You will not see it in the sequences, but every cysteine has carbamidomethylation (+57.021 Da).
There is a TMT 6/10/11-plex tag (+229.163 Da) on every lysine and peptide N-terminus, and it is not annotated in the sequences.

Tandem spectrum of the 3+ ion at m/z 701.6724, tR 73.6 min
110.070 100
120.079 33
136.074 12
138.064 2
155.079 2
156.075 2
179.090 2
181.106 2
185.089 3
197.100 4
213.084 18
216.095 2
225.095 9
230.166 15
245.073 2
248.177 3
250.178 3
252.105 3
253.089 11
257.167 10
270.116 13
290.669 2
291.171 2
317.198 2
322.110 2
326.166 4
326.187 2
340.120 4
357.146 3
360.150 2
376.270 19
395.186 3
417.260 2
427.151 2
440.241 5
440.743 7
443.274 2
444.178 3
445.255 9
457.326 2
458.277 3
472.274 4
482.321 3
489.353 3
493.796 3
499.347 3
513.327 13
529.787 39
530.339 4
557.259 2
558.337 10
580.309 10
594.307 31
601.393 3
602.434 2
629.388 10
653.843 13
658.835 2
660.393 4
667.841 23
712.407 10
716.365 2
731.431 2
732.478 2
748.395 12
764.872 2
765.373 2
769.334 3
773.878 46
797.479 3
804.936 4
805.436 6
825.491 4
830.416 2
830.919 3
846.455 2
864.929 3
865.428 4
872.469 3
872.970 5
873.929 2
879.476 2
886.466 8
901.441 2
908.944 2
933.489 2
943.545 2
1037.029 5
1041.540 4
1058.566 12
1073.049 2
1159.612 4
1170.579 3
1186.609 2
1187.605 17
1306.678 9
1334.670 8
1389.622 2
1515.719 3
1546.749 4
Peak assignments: 110.070 = imm H, 120.079 = imm F, 185.089 = internal PD-CO, 197.100 = internal SH-CO, 213.084 = internal PD, 225.095 = internal SH, 230.166 = tag ion, 245.073 = internal ED, 250.178 = b2++, 252.105 = y2-H2O+, 253.089 = y2-NH3+, 270.116 = y2+, 326.166 = internal PDL, 340.120 = y3-NH3+, 357.146 = y3+, 360.150 = internal FPD, 427.151 = y4-NH3+, 444.178 = y4+, 472.274 = b6++, 482.321 = b2-NH3+, 499.347 = b2+, 529.787 = b7++, 557.259 = y5+, 594.307 = b8++, 629.388 = b3-NH3+, 658.835 = b9-H2O++, 667.841 = b9++, 716.365 = b10++, 764.872 = b11-H2O++, 765.373 = b11-H2O++ 13C, 769.334 = y7+, 773.878 = b11++, 797.479 = b5-NH3+, 830.416 = b12++, 830.919 = b12++ 13C, 864.929 = b13-H2O++, 865.428 = b13-NH3++, 873.929 = b13++, 908.944 = b14-NH3++, 943.545 = b6+, 1041.540 = b7-NH3+, 1058.566 = b7+, 1159.612 = a8+, 1170.579 = b8-NH3+, 1187.605 = b8+, 1306.678 = a9+, 1334.670 = b9+, 1546.749 = b11+
Possible identities:
* LRFPAEDEFPDLSSHN: almost certain
Modifications: only the fixed ones | Monoisotopic mass: 2102.0272 Da | Share of listed intensity explained: 67% | Bond coverage: 10 of 15 | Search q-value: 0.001 | Taxon: Mus musculus | Termini: one end was not made by the enzyme | Order not shown by the fragments: L1-R2, F3-E6, H15-N16

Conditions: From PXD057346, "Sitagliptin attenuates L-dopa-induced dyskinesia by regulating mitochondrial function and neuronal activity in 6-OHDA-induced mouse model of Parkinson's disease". organism=Mus musculus. Recorded for this sample: run type: fraction series; material: striatum; mixed conditions: vehicle + L-dopa and sitagliptin + L-dopa; fraction: fraction 07. Protease for the digest: trypsin. Data were collected with HCD fragmentation on Orbitrap Exploris 240.